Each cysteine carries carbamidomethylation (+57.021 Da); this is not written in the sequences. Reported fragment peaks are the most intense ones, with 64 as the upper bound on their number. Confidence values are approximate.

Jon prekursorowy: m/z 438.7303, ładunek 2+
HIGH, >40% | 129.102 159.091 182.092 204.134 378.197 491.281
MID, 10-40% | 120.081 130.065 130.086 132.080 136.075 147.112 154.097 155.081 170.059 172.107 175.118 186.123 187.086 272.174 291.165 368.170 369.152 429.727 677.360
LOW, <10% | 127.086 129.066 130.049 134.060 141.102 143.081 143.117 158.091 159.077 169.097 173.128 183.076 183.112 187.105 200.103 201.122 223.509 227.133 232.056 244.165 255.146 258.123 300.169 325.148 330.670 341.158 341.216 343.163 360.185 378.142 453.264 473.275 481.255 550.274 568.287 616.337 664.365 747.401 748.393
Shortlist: {"QAWISSGK": "99%"}
PTMs: none | Precursor mass error: -4.6 ppm | Explained intensity: 70% | Taxon: Mus musculus | Precursor neutral mass: 875.446 Da
Annotation: y4+ = 378.197 | immonium W = 159.091 | y1-H2O+ = 129.102 | y5+ = 491.281 | y2+ = 204.134 | b2-H2O+ = 182.092 | y3+ = 291.165 | y1+ = 147.112 | y1-NH3+ = 130.086 | int(WI-CO) = 272.174 | a2+ = 172.107 | prec-H2O++ = 429.727 | y6+ = 677.360 | b3-H2O+ = 368.170 | y2-H2O+ = 186.123 | b3-NH3+ = 369.152 | y6-NH3++ = 330.670 | b2-NH3+ = 183.076 | y7+ = 748.393 | b4-H2O+ = 481.255 | y4-H2O+ = 360.185 | b2+ = 200.103 | int(AW) = 258.123 | y5-H2O+ = 473.275 | y2-NH3+ = 187.105 | int(IS-CO) = 173.128 | int(IS-H2O) = 183.112 | int(IS) = 201.122 | b5-H2O+ = 568.287 | int(WI) = 300.169

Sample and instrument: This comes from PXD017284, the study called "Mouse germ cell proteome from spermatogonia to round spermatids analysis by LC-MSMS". Organism of origin: Mus musculus. Sample details: material: male germ cells; fraction: fraction 3. The peptides result from digestion with trypsin. The mass spectrometer used was Q Exactive HF, with HCD as the fragmentation method.